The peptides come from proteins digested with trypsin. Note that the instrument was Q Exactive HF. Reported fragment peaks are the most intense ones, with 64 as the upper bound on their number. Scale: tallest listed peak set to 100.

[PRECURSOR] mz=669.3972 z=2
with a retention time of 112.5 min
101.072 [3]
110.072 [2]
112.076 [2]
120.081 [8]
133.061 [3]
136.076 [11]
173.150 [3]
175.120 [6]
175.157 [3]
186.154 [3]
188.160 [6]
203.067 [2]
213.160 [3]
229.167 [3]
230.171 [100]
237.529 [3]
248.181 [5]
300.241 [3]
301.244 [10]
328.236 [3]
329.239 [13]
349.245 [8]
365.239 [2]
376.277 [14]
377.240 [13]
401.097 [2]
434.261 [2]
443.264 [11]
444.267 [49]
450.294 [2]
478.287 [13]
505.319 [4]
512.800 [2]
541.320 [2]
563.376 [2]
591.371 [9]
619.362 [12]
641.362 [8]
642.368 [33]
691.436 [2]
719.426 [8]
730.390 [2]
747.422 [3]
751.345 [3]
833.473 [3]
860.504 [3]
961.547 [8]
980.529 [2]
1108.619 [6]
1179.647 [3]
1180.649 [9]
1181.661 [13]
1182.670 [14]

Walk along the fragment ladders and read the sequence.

With a charge of 2+, the precursor at m/z 669.3972 amounts to 1336.780 Da as a neutral molecule.

The y ladder begins at 19.018 (water plus a proton) and is read from the C-terminus:
y1 376.277: +357.259 = K(+229.16)
y2 505.319: +129.042 = E
y3 619.362: +114.043 = N
y4 747.422: +128.060 = Q
y5 860.504: +113.082 = L/I
y6 961.547: +101.043 = T
The last y ion falls 376.24 short of MH+, which corresponds to F with the terminal +229.16

In the b series, reading runs from the N-terminus and begins at a proton (1.007):
b1 377.240: +376.233 = F with the terminal +229.16
b2 478.287: +101.047 = T
b3 591.371: +113.084 = L/I
b4 719.426: +128.055 = Q
b5 833.473: +114.047 = N
Interval from the last b ion to the full peptide (MH+ less H2O): 486.30 = perhaps E + K(+229.16) (order unknown)

[+229.1629]-FTLQNEK[+229.1629] is the matched peptide, and its calculated mass is 1336.776 Da. Telling L from I takes more than these masses.

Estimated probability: 0.99
Ion assignments: 376.277 is y1, 505.319 is y2, 619.362 is y3, 747.422 is y4, 860.504 is y5, 961.547 is y6, 377.240 is b1, 478.287 is b2, 591.371 is b3, 719.426 is b4, 833.473 is b5, 730.390 is y4-NH3, 349.245 is a1, 450.294 is a2, 563.376 is a3, 691.436 is a4, 101.072 is Imm-Q, 120.081 is Imm-F, 230.171 is intact tag